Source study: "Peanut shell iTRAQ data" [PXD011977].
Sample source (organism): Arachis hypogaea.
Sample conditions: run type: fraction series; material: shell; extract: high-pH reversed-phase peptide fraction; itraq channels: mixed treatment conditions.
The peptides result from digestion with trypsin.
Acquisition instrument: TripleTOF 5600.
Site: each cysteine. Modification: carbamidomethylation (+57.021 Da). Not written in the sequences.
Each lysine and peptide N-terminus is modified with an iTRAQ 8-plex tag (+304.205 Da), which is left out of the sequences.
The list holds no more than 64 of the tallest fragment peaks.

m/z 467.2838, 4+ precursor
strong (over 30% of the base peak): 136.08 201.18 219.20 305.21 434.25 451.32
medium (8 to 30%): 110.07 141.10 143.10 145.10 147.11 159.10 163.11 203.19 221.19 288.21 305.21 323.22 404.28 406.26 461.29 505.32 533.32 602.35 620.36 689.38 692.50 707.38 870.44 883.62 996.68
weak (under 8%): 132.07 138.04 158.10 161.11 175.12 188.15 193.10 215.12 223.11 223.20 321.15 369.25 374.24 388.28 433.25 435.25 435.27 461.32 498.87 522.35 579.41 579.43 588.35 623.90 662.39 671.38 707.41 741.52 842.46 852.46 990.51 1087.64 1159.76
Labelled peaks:
y1: 451.32
y2: 883.62
y3: 996.68
y4: 1159.76
y5(2+): 623.90
b1: 434.25
b2: 533.32
b3: 620.36
b4: 707.38
b5: 870.44
b3-H2O: 602.35
b4-H2O: 689.38
b5-H2O: 852.46
a1: 406.26
a2: 505.32
immonium Y: 136.08
cleaved tag: 305.21
Leading candidate: EVSSYLKK (very high, 99%)
Modifications: only the fixed ones
Elemental formula: C64[13C]21H144N19[15N]3O23
Monoisotopic mass: 1865.1390 Da
Mass error: -17.6 ppm
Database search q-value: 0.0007
Order not shown by the fragments: none